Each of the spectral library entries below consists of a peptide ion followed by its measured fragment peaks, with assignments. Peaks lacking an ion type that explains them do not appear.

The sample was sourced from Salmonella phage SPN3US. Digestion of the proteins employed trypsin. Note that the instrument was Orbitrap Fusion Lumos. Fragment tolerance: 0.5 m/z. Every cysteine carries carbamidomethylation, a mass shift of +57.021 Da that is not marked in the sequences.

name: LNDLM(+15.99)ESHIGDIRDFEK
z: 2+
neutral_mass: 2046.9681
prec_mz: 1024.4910
Mz: [147.18, 211.12, 228.14, 276.17, 343.27, 423.22, 428.25, 456.25, 586.23, 797.29, 807.49, 961.48, 962.48, 979.44, 1092.59]
I: [18, 21, 18, 16, 87, 21, 14, 18, 22, 20, 100, 14, 15, 42, 23]
assignment: ["y1", "b2-NH3", "b2", "y2", "b3", "y3", "a4", "b4", "b5-NH3", "y13++", "y6", "y8-H2O", "y8-NH3", "y8", "y9"]
Certainty: almost certain